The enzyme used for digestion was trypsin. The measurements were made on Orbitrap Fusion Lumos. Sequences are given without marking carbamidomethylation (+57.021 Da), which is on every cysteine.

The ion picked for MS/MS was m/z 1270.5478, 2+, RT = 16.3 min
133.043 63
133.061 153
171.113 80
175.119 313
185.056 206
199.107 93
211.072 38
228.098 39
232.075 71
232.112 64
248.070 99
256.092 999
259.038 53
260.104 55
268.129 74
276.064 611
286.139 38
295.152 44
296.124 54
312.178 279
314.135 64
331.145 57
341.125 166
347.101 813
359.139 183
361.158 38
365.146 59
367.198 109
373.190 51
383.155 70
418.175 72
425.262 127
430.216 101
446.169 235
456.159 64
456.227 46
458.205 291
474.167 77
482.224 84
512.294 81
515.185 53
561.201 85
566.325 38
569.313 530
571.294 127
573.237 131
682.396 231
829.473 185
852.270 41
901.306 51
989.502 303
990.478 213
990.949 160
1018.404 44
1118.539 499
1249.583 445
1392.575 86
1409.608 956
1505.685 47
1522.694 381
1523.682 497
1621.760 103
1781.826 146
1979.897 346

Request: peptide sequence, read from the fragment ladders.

The precursor, m/z 1270.5478 with charge state 2+, has neutral mass 2539.081 Da.

Reading the y ions from the C-terminus, with water plus a proton (19.018) as the start:
y1 175.119: +156.101 = R
y2 312.178: +137.059 = H
y3 425.262: +113.084 = L/I
y4 512.294: +87.032 = S
y5 569.313: +57.019 = G
y6 682.396: +113.083 = L/I
y7 829.473: +147.077 = F
y8 989.502: +160.029 = C(+57.02)
y9 1118.539: +129.037 = E
y10 1249.583: +131.044 = M
y11 1409.608: +160.025 = C(+57.02)
y12 1522.694: +113.086 = L/I
y13 1621.760: +99.066 = V
y? 1979.897: +358.137 = an unread stretch
From the final y ion to the full peptide (MH+): 560.19 = an unread stretch

Series: b; read from: N-terminus; start: a proton (1.007):
b2 276.064: +275.057 = a gap, perhaps C(+57.02) + D
b3 347.101: +71.037 = A
b4 446.169: +99.068 = V
b5 561.201: +115.032 = D
b? 1018.404: +457.203 = an unread stretch

Combined: [275.057]AVD[358.137]VLCMECFLGSLHR. These steps give only the mass of each gap. I and L are not distinguished.

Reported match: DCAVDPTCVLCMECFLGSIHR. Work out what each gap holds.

- DC[Carbamidomethyl]: calculated 275.058, observed 275.057
- PTC[Carbamidomethyl]: calculated 358.131, observed 358.137
The whole peptide comes to 2539.079 Da, against 2539.081 measured.

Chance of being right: 0.99
Peak identities:
1409.608: y11
347.101: b3
276.064: b2
569.313: y5
1118.539: y9
1249.583: y10
1522.694: y12
1979.897: y16
175.119: y1
989.502: y8
458.205: internal-PTCV
312.178: y2
446.169: b4
682.396: y6
829.473: y7
359.139: internal-PTC
341.125: internal-PTC-H2O
425.262: y3
571.294: internal-PTCVL
1621.760: y13
248.070: a2
199.107: internal-PT
1392.575: y11-NH3
561.201: b5
512.294: y4
171.113: internal-AV
474.167: internal-DPTC
418.175: a4
232.075: internal-CA
314.135: internal-DPT
232.112: internal-CV-CO
133.043: Imm-C(cam)
331.145: internal-CAV
260.104: internal-CV
296.124: internal-DPT-H2O
901.306: b8-H2O
373.190: internal-CVL
1505.685: y12-NH3
1018.404: b9
295.152: y2-NH3
286.139: internal-AVD